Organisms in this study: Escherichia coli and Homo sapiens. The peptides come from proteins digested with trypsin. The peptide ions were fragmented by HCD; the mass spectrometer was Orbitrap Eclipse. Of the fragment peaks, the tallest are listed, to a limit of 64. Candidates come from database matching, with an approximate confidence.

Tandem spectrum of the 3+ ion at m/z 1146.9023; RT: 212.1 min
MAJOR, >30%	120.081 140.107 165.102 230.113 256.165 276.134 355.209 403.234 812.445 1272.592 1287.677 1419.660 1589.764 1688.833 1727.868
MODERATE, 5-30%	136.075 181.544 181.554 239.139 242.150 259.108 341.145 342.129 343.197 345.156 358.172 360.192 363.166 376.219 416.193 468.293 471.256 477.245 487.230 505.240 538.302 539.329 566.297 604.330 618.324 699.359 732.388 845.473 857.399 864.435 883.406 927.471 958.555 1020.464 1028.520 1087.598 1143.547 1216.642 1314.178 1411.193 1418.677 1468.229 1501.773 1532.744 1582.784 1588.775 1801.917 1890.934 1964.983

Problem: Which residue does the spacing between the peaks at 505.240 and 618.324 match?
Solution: gap=113.084; residue=leucine or isoleucine (L/I); residue mass=113.084

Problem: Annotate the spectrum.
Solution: 355.209: y3, 468.293: y4, 539.329: y5, 699.359: y6, 812.445: y7, 927.471: y8, 1028.520: y9, 1143.547: y10, 1272.592: y11, 1419.660: y12, 1532.744: y13, 1589.764: y14, 1688.833: y15, 1801.917: y16, 1964.983: y17, 1411.193: y26^2, 276.134: b2, 363.166: b3, 505.240: b5, 618.324: b6, 259.108: b2-17, 345.156: b3-18, 416.193: b4-18, 487.230: b5-18, 477.245: a5, 230.113: internal SAA, 242.150: internal LQ, 256.165: internal AAI, 343.197: internal SAAI, 358.172: internal QSAA, 120.081: F immonium, 136.075: Y immonium

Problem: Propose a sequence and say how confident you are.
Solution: FQSAAIGALQEASEAYLVGLFEDTN[Deamidated]LC[Carbamidomethyl]AIHAK
Assignment confidence: 0.99
Runners-up: none close